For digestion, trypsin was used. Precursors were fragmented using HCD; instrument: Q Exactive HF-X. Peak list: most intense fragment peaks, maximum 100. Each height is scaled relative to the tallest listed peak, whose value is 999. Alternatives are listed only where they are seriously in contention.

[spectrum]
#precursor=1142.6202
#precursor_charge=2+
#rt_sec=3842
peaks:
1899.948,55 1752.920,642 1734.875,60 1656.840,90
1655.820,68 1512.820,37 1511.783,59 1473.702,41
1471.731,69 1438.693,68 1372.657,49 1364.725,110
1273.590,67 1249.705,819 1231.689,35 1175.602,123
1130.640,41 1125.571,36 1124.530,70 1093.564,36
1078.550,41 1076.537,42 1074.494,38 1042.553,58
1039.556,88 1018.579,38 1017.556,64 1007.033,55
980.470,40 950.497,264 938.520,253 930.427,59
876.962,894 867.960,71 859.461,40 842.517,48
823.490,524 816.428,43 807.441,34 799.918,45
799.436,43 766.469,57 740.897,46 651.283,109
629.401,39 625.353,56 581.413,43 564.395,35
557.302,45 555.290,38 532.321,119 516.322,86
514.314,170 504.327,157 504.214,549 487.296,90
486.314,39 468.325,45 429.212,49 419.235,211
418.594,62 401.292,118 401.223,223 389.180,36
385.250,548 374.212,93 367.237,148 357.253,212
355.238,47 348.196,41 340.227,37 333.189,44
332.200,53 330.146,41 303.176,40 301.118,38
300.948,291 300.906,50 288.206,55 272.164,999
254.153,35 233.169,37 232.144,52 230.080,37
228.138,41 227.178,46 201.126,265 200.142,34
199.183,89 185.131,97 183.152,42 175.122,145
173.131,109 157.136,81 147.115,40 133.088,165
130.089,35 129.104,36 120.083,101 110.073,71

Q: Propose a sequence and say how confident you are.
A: SIALFPGSFDPLTN(+0.98)GHLDIIR
Certainty: high, 99%
Other possibilities: n/a

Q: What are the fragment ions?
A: b3 272.164, y16++ 876.962, y11 1249.705, y16 1752.920, internal PGSFD 504.214, b4 385.250, y7 823.490, b2 201.126, y17++ 950.497, y8 938.520, a4 357.253, b5-H2O 514.314, a5 504.327, b4-H2O 367.237, y1 175.122, b5 532.321, y3 401.292, y12 1364.725, a2 173.131, immonium F 120.083, internal IA 185.131, internal II-CO 199.183, y9 1039.556, y4 516.322, internal IA-CO 157.136, immonium H 110.073, y16-H2O++ 867.960, b16 1655.820, y16-H2O 1734.875, y13 1511.783, y19++ 1042.553, y6 766.469, y11++ 625.353, y17 1899.948, y2 288.206, y18++ 1007.033, internal ALF 332.200, internal II 227.178, y14++ 799.918, y5 629.401, b3-H2O 254.153, y11-H2O 1231.689

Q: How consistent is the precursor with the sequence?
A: The theoretical m/z is 1142.6022, which gives an error of +15.7 ppm.

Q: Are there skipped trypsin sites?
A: No.

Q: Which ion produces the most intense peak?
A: m/z 272.164 is due to b3, that is, the first 3 residues (SIA), charge 1+.